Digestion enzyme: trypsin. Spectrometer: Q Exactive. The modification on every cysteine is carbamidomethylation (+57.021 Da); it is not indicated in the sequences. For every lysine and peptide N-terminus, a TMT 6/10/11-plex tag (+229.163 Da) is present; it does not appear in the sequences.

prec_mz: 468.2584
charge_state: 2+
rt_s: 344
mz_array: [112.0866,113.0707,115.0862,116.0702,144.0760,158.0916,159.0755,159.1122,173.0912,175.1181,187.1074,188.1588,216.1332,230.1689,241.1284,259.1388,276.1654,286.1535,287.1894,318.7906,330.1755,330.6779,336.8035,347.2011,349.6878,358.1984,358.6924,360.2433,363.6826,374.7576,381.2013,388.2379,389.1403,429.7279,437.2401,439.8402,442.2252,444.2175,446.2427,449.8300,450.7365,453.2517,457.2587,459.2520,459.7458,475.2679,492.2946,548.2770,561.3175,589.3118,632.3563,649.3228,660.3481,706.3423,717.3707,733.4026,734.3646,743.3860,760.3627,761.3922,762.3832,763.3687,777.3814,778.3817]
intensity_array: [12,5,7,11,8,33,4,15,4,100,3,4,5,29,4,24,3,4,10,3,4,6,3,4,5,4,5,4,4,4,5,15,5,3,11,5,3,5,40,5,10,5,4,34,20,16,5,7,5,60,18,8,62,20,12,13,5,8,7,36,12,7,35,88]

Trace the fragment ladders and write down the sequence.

Taking the precursor at m/z 468.2584 with its charge of 2+, we get a neutral mass of 934.502 Da.

The y series is read from the C-terminus and starts from water plus a proton (19.018):
y1 175.1181: +156.1003 = R
y2 276.1654: +101.0473 = T
y3 347.2011: +71.0357 = A
y5 548.2770: +201.0759 = maybe N + S; order not shown
y6 649.3228: +101.0458 = T
From the last y ion up to MH+: 286.19 = G with the terminal +229.16

b series (read from the N-terminus; start 1.007, a proton):
b1 287.1894: +286.1821 = G with the terminal +229.16
b2 388.2379: +101.0485 = T
b3 475.2679: +87.0300 = S
b4 589.3118: +114.0439 = N
b5 660.3481: +71.0363 = A
b6 761.3922: +101.0441 = T
Interval from the last b ion to the full peptide (MH+ less H2O): 156.11 = R

GTSNATR is the matched peptide, and its calculated mass is 934.503 Da.

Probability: 0.99
Interpreted peaks:
| m/z | ion |
|---|---|
| 175.1181 | y1 |
| 660.3481 | b5 |
| 589.3118 | b4 |
| 761.3922 | b6 |
| 459.2520 | precursor-H2O++ |
| 158.0916 | y1-NH3 |
| 230.1689 | intact tag |
| 259.1388 | y2-NH3 |
| 459.7458 | precursor-NH3++ |
| 632.3563 | a5 |
| 475.2679 | b3 |
| 388.2379 | b2 |
| 733.4026 | a6 |
| 112.0866 | immonium R-NH3 |
| 287.1894 | b1 |
| 649.3228 | y6 |
| 743.3860 | b6-H2O |
| 548.2770 | y5 |
| 444.2175 | y4-NH3 |
| 561.3175 | a4 |
| 347.2011 | y3 |
| 330.1755 | y3-NH3 |
| 360.2433 | a2 |
| 457.2587 | b3-H2O |
| 173.0912 | int AT |
| 276.1654 | y2 |